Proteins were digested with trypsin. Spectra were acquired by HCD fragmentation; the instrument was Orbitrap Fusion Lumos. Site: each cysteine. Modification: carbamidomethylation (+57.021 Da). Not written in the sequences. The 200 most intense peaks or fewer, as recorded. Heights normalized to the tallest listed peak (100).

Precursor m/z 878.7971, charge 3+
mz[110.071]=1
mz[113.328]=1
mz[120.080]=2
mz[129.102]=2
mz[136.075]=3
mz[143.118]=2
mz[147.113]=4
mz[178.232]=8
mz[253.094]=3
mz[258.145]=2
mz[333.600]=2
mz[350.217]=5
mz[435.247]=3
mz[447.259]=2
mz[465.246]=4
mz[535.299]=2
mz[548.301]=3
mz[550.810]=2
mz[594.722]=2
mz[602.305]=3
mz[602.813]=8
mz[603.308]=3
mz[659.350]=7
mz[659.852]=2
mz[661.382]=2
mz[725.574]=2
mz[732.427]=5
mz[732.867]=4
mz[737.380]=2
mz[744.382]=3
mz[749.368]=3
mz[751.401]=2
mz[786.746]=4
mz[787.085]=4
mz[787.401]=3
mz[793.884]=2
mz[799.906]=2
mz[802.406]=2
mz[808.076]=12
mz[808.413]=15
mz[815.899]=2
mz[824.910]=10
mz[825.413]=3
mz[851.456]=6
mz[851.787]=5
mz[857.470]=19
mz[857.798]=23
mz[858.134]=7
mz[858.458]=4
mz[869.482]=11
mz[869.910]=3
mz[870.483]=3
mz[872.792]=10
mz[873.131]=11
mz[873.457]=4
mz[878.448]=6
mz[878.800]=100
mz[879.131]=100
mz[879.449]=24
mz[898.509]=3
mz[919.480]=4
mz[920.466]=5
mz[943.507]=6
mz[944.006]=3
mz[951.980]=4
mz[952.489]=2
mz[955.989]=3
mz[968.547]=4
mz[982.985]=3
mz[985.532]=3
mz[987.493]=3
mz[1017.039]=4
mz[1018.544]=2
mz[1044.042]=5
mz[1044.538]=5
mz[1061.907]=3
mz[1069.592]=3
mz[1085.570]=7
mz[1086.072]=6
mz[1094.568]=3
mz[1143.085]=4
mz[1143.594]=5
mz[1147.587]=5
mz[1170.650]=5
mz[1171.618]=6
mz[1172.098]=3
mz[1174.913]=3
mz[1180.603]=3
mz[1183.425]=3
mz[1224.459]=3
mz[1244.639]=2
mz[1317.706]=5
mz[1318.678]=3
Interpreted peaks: 110.071 [Imm-H]; 120.080 [Imm-F]; 129.102 [y1-H2O]; 147.113 [y1]; 253.094 [internal-HD]; 258.145 [y2-NH3]; 350.217 [b3]; 435.247 [y8^2]; 447.259 [y4]; 465.246 [b4]; 535.299 [y10^2]; 548.301 [y5]; 602.305 [b5]; 602.813 [b11^2]; 603.308 [b5 13C]; 659.350 [b12^2]; 659.852 [b12^2 13C]; 661.382 [y6]; 732.427 [y7]; 732.867 [b13^2]; 749.368 [b6]; 799.906 [y15-H2O^2]; 808.076 [y22^3]; 808.413 [y22^3 13C]; 824.910 [b15-H2O^2]; 825.413 [b15-H2O^2 13C]; 858.458 [y16^2]; 869.482 [y8]; 870.483 [y8 13C]; 872.792 [precursor-H2O^3]; 873.131 [precursor-H2O^3 13C]; 878.800 [precursor^3]; 879.131 [precursor^3 13C]; 919.480 [b8]; 943.507 [y18^2]; 944.006 [y18^2 13C]; 951.980 [b17^2]; 952.489 [b17^2 13C]; 968.547 [y9]; 987.493 [b18^2]; 1017.039 [y19^2]; 1018.544 [b9]; 1044.042 [b19^2]; 1044.538 [b19^2 13C]; 1069.592 [y10]; 1085.570 [y20^2]; 1086.072 [y20^2 13C]; 1094.568 [b20^2]; 1143.085 [y21^2]; 1143.594 [y21^2 13C]; 1147.587 [b10]; 1170.650 [y11]; 1171.618 [b22-H2O^2]; 1180.603 [b22^2]; 1244.639 [b23^2]; 1317.706 [b12]
Hits:
- VIHDHFGIVEGLM[Oxidation]TTVHAITATQK | 99%
Calculated mass: 2633.3636 Da
Intensity explained: 72%
Measured neutral mass: 2633.369 Da